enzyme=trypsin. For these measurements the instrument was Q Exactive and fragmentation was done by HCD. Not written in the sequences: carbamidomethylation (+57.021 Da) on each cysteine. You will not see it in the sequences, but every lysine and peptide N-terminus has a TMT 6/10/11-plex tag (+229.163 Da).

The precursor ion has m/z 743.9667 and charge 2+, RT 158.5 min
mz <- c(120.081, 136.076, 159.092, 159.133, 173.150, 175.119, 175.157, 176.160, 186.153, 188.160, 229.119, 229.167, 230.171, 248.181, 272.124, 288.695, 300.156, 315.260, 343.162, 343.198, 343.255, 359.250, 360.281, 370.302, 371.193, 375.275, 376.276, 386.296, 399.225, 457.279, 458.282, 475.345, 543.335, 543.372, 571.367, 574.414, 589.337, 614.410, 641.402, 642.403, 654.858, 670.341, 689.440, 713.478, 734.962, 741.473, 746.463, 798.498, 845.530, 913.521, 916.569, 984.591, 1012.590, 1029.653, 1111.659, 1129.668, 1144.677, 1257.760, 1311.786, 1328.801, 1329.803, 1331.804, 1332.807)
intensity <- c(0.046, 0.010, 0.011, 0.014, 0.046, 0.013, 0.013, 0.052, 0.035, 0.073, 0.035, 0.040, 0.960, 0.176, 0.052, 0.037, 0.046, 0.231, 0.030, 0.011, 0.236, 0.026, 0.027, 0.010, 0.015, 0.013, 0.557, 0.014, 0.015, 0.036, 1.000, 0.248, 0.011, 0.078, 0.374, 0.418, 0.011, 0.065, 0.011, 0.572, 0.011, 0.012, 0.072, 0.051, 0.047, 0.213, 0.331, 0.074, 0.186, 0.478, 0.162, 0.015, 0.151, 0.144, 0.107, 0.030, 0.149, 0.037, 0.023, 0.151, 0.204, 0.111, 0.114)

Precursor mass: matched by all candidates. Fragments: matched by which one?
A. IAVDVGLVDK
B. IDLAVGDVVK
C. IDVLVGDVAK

B. Matching b and y ions: 4 for A, 18 for B and 6 for C.

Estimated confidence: confident
Marked peaks: 376.276 (y1), 475.345 (y2), 574.414 (y3), 689.440 (y4), 746.463 (y5), 845.530 (y6), 916.569 (y7), 1029.653 (y8), 1144.677 (y9), 343.255 (b1), 458.282 (b2), 571.367 (b3), 642.403 (b4), 741.473 (b5), 798.498 (b6), 913.521 (b7), 1012.590 (b8), 1111.659 (b9), 359.250 (y1-NH3), 315.260 (a1), 543.372 (a3), 614.410 (a4), 713.478 (a5), 984.591 (a8), 734.962 (precursor-H2O++), 229.119 (internal DL), 272.124 (internal VGD), 300.156 (internal DLA), 343.162 (internal AVGD), 371.193 (internal VGDV), 399.225 (internal DLAV), 230.171 (whole tag)